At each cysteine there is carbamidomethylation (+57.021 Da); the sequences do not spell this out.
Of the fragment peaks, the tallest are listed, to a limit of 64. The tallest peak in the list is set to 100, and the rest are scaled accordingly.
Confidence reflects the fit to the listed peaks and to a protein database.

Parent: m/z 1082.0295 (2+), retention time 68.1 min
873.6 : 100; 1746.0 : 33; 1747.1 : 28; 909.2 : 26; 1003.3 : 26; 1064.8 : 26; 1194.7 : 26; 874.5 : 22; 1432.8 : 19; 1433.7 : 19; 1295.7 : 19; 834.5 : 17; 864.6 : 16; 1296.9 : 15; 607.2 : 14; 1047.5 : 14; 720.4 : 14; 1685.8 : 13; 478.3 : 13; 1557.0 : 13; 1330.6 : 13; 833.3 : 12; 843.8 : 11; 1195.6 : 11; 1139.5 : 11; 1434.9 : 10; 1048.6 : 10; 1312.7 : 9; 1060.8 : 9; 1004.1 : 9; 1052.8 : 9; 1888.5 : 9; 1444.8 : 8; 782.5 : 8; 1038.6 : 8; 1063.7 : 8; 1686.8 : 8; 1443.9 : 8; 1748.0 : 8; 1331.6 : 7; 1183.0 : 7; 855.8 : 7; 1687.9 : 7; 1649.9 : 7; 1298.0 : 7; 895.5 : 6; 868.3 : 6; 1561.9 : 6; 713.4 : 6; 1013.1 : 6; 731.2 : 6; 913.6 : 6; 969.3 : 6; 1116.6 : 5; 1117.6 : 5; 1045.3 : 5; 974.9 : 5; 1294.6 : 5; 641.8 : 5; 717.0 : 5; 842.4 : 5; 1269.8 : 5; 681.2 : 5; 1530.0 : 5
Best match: ASGMAPSEHTFTILLEAMEK
Posterior probability: 0.99
Calculated monoisotopic mass: 2162.0388 Da
Precursor mass error: +2.6 ppm
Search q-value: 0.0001
Protein: Kinetoplast ribosomal PPR-repeat containing protein 3 (Tb04.3I12.210, Q583F7)
Residues: 419-438
Protein's organism: Trypanosoma brucei
Order taken from the database: A1-S2, G3-M4, P6-S7, T12-I13, A17-K20
Explained peaks: 873.6 is y15^2+; 1746.0 is y15; 1747.1 is y15 isotope; 909.2 is y16^2+; 1003.3 is y18^2+; 1194.7 is y10; 1432.8 is y12; 1433.7 is y12 isotope; 1295.7 is y11; 864.6 is y15-18^2+; 1296.9 is y11 isotope; 607.2 is y5; 1047.5 is y9; 720.4 is y6; 1685.8 is b16; 478.3 is y4; 1557.0 is b15; 1330.6 is b13; 833.3 is y7; 843.8 is b16^2+; 1195.6 is y10 isotope; 1048.6 is y9 isotope; 1312.7 is b13-18; 1444.8 is b14 isotope; 1686.8 is b16 isotope; 1443.9 is b14; 1331.6 is b13 isotope; 868.3 is b9; 1561.9 is y13; 713.4 is b8-18; 731.2 is b8; 969.3 is b10; 1116.6 is b11; 717.0 is y12^2+

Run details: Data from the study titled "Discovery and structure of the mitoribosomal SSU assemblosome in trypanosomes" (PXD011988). Taxon: Trypanosoma brucei brucei TREU927. Sample details: strain: TREU927; material: affinity-purified mitoribosomal small subunit assembly intermediate. enzyme=trypsin. Spectra were acquired on LTQ Orbitrap Elite. Fragment m/z values are accurate only to about 0.5.